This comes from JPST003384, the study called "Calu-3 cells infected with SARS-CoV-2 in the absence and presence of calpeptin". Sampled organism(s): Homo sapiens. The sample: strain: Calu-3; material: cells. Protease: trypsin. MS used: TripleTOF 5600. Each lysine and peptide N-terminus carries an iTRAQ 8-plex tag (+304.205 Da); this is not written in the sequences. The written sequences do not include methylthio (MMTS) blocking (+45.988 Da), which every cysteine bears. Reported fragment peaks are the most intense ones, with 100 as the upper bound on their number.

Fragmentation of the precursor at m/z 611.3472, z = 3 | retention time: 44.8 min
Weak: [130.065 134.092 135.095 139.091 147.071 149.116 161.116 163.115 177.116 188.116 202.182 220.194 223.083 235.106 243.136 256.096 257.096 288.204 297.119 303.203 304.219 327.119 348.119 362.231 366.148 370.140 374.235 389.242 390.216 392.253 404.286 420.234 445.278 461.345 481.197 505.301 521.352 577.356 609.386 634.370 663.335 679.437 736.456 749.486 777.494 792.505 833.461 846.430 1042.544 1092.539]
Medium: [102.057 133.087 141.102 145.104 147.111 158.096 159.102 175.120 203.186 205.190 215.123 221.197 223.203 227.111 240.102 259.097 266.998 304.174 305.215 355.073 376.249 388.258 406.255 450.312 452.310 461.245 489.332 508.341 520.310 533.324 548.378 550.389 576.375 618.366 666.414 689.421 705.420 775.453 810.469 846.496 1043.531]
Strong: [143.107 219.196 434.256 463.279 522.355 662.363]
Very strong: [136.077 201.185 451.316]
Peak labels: 451.316 [y1 +K], 522.355 [y2 +A], 736.456 [y4 +DV], 434.256 [b1 +E], 533.324 [b2 +V], 662.363 [b3 +E], 775.453 [b4 +I], 846.496 [b5 +A], 406.255 [a1], 634.370 [a3], 136.077 [immonium Y], 305.215 [cleaved tag]
First choice: EVEIAYSDVAK
P(correct): 99%
Modifications: only the fixed ones
Calculated monoisotopic mass: 1831.0189 Da
Precursor mass error: +0.5 ppm
Intensity explained: 29%
Protein: Chloride intracellular channel protein 4 (CLIC4, Q9Y696)
Residues: 239-249